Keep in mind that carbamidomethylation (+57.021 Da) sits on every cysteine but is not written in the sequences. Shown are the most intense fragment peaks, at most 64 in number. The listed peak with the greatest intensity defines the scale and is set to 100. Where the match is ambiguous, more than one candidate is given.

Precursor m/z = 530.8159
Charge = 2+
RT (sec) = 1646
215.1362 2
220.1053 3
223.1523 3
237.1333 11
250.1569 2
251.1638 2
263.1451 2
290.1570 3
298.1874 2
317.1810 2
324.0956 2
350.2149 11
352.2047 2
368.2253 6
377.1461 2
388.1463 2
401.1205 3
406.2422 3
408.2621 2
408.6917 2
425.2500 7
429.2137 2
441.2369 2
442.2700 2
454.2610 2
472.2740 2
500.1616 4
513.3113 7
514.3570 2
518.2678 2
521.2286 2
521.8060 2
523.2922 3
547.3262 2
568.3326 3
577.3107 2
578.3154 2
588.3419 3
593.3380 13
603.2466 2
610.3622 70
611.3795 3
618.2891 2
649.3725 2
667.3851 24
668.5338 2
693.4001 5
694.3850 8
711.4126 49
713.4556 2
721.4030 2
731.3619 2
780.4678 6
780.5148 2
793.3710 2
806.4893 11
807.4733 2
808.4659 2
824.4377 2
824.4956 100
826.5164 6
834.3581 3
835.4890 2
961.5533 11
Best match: VHLTPAGPLR
Probability correct: 99%
Mods: none; Molecular formula: C48H81N15O12; Theoretical neutral mass: 1059.6189 Da; Backbone bonds with an ion: 6 of 9; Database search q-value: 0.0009; Source protein: Basement membrane-specific heparan sulfate proteoglycan core protein-like (LOC116042808, A0A8C9YEX3); Position in protein: 115-124; Measured neutral mass: 1059.617 Da; Order not shown by the fragments: G7-R10
Matched peaks: y4 = 442.2700, y5 = 513.3113, y6 = 610.3622, y7 = 711.4126, y8 = 824.4956, y9 = 961.5533, b2 = 237.1333, b3 = 350.2149, y3-17 = 368.2253, y4-17 = 425.2500, y6-17 = 593.3380, y7-18 = 693.4001, y7-17 = 694.3850, y8-18 = 806.4893, y8-17 = 807.4733, y9-18^2+ = 472.2740, prec-18^2+ = 521.8060, internal LT = 215.1362

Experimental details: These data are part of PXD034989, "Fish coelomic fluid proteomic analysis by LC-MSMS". Peptides were produced with trypsin as the protease. The instrument in this experiment was timsTOF Pro.